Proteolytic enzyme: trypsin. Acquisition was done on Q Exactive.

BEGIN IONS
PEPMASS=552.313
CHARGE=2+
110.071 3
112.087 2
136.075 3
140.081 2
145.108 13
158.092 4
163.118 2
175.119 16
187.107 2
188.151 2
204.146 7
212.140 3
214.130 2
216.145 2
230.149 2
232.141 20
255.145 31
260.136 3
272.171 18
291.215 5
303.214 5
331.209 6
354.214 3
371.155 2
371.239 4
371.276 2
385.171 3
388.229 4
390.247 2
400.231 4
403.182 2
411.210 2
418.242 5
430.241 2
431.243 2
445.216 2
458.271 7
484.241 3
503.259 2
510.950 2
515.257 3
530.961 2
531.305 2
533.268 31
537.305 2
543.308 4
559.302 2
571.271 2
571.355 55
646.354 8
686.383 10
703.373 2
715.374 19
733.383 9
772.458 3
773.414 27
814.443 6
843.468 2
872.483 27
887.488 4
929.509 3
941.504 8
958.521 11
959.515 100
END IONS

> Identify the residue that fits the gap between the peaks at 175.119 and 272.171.
The interval measures 97.052 and matches proline (P), residue mass 97.053.

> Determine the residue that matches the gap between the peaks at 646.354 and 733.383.
The gap is 87.029, which matches serine (S), residue mass 87.032.

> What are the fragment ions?
y5 = 571.355, y2-NH3 = 255.145, b4 = 533.268, y7 = 773.414, y8 = 872.483, b1 = 232.141, b6-H2O = 715.374, y2 = 272.171, y1 = 175.119, intact tag = 145.108, y6 = 686.383, b6 = 733.383, b5 = 646.354, y4 = 458.271, a1 = 204.146, b2 = 331.209, b7-H2O = 814.443, b3 = 418.242, a2 = 303.214, prec-H2O++ = 543.308, y3 = 371.239, y1-NH3 = 158.092, b3-H2O = 400.231, b4-H2O = 515.257, y3-NH3 = 354.214, b8 = 929.509, SDLS internal = 403.182, VS internal = 187.107, imm. R-NH3 = 112.087, a3 = 390.247

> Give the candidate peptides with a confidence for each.
[iTRAQ4plex]-SVSDLSVPR, very high

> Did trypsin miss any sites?
It has none.

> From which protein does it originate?
Mitochondrial carnitine/acylcarnitine carrier protein (Slc25a20, Q9Z2Z6), residues 203 to 211.

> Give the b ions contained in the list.
b1, b2, b3, b4, b5, b6 and b8.